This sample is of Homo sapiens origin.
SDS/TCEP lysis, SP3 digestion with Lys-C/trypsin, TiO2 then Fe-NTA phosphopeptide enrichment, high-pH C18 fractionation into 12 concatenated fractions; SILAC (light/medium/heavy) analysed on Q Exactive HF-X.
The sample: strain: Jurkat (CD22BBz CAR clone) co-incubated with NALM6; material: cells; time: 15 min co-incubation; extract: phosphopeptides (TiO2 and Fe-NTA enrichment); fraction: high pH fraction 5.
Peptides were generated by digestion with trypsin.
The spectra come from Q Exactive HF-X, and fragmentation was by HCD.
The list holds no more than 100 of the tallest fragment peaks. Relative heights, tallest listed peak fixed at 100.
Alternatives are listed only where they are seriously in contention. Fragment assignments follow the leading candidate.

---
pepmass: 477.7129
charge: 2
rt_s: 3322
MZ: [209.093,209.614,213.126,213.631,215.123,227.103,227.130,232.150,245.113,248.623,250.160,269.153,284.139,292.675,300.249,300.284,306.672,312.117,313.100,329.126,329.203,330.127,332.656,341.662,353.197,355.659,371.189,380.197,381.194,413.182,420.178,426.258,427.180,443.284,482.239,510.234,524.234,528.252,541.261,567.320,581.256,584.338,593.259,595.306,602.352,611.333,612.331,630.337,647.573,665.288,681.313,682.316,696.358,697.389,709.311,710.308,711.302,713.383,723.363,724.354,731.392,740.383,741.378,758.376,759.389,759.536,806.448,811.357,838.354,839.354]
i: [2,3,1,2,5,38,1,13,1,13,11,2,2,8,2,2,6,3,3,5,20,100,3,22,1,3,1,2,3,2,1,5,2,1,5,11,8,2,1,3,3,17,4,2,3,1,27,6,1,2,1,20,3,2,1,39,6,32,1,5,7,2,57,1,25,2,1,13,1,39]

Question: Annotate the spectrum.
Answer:
- 245.11: y2+
- 528.25: y4+
- 330.13: b2+
- 427.18: b3+
- 524.23: b4+
- 710.31: b5+
- 355.66: b5++
- 839.35: b6+
- 420.18: b6++
- 227.10: y2-H2O+
- 413.18: y3-H2O+
- 510.23: y4-H2O+
- 232.15: b2-H3PO4+
- 312.12: b2-H2O+
- 313.10: b2-NH3+
- 329.20: b3-H3PO4+
- 426.26: b4-H3PO4+
- 213.63: b4-H3PO4++
- 612.33: b5-H3PO4+
- 306.67: b5-H3PO4++
- 741.38: b6-H3PO4+
- 371.19: b6-H3PO4++
- 682.32: a5+
- 811.36: a6+
- 284.14: int. PW
- 381.19: int. PPW

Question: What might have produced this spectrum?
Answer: R[+6.0201]S[+79.9663]PPWEP
Confidence in the match: near certain, 99%

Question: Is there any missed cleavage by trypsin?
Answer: Missed sites: 0.

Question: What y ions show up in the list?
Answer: y2 and y4.

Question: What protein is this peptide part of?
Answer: Set1/Ash2 histone methyltransferase complex subunit ASH2 (ASH2L, Q9UBL3), residues 622 to 628.